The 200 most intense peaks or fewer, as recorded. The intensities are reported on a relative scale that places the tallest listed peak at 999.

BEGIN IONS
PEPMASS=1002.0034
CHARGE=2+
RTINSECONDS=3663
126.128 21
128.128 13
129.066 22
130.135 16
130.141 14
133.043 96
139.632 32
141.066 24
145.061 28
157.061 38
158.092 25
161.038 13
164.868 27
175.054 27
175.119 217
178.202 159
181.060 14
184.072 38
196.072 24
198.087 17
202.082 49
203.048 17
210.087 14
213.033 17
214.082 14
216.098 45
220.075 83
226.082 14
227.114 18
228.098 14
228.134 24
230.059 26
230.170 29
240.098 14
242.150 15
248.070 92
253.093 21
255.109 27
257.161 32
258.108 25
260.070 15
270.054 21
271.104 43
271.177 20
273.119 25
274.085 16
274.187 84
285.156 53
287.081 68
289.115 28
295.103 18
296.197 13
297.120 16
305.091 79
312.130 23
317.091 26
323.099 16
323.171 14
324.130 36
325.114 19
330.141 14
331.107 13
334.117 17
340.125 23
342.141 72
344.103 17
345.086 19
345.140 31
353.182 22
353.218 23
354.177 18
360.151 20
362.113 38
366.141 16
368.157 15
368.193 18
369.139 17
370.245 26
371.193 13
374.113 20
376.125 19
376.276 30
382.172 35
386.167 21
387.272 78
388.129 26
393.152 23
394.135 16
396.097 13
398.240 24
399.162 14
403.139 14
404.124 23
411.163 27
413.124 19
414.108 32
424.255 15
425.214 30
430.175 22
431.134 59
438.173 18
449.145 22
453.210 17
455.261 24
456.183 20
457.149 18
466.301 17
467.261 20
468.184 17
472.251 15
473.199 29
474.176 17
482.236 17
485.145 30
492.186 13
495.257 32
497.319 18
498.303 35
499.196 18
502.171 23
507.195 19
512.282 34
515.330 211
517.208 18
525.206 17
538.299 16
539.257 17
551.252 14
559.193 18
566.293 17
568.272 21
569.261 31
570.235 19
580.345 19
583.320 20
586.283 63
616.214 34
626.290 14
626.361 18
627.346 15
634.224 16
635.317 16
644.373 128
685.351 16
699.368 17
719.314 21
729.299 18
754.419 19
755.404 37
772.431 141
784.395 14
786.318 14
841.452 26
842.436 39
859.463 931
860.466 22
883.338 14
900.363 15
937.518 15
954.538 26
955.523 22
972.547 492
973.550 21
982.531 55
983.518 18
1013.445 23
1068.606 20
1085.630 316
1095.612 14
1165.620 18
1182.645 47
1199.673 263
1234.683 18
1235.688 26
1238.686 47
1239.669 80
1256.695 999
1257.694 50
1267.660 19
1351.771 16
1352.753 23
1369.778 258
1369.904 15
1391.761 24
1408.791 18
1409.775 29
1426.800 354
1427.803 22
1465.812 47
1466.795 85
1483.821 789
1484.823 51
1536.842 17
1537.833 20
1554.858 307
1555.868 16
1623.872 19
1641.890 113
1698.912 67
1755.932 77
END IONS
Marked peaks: 175.12: y(1) +R, 274.19: y(2) +V, 387.27: y(3) +L, 515.33: y(4) +Q, 644.37: y(5) +E, 772.43: y(6) +Q, 859.46: y(7) +S, 972.55: y(8) +I, 1085.63: y(9) +L, 1199.67: y(10) +N, 1256.70: y(11) +G, 1369.78: y(12) +L, 1426.80: y(13) +G, 1483.82: y(14) +G, 1554.86: y(15) +A, 1641.89: y(16) +S, 1698.91: y(17) +G, 1755.93: y(18) +G, 248.07: b(2) +C[Carbamidomethyl]S, 305.09: b(3) +G, 362.11: b(4) +G, 449.15: b(5) +S, 634.22: b(8) +AGG, 158.09: y(1)-NH3, 257.16: y(2)-NH3, 370.25: y(3)-NH3, 497.32: y(4)-H2O, 498.30: y(4)-NH3, 626.36: y(5)-H2O, 627.35: y(5)-NH3, 754.42: y(6)-H2O, 755.40: y(6)-NH3, 841.45: y(7)-H2O, 842.44: y(7)-NH3, 954.54: y(8)-H2O, 955.52: y(8)-NH3, 1068.61: y(9)-NH3, 1182.65: y(10)-NH3, 1238.69: y(11)-H2O, 1239.67: y(11)-NH3, 1351.77: y(12)-H2O, 1352.75: y(12)-NH3, 1408.79: y(13)-H2O, 1409.78: y(13)-NH3, 1465.81: y(14)-H2O, 1466.80: y(14)-NH3, 1536.84: y(15)-H2O, 1537.83: y(15)-NH3, 1623.87: y(16)-H2O, 230.06: b(2)-H2O, 287.08: b(3)-H2O, 344.10: b(4)-H2O, 431.13: b(5)-H2O, 502.17: b(6)-H2O, 559.19: b(7)-H2O, 616.21: b(8)-H2O, 729.30: b(9)-H2O, 786.32: b(10)-H2O, 900.36: b(11)-H2O, 1013.45: b(12)-H2O, 133.04: a(1), 220.08: a(2), 334.12: a(4), 129.07: int AG, 145.06: int SG, 184.07: int SGG-H2O, 198.09: int SQ-H2O, 202.08: int SGG, 216.10: int SQ, 228.13: int NL, 240.10: int QE-H2O, 242.15: int QL, 258.11: int QE, 273.12: int GGSA, 285.16: int LGN, 289.12: int SGGS, 345.14: int SQE, 353.18: int EQL-H2O, 368.16: int QEQ-H2O, 371.19: int EQL, 386.17: int QEQ, 398.24: int LGNL, 473.20: int SQEQ, 126.13: reporter ion, 128.13: reporter ion, 130.14: reporter ion, 130.14: reporter ion, 860.47: y(7) 13C, 973.55: y(8) 13C, 1257.69: y(11) 13C, 1427.80: y(13) 13C, 1484.82: y(14) 13C, 1555.87: y(15) 13C
Possible sequences:
#1 C[Carbamidomethyl]SGGSAGGLGNLISQEQLVR (confidence 99%)
PTMs: carbamidomethylation on C1
Cleavages seen: 18 of 19
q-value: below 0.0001
Species: Mus musculus
Neutral mass: 2001.992 Da
Order not shown by the fragments: C1-S2

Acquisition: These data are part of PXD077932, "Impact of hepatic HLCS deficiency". The analysed material came from Mus musculus. Sample details: run type: fraction series; material: liver; genotype: Hlcs floxed; time: 24 h fasted; tmt mix: eGFP-injected control and iCre-injected Hlcs liver knockout; fraction: 22. The proteins underwent trypsin digestion. Spectra were acquired by HCD fragmentation; the instrument was Orbitrap Fusion Lumos.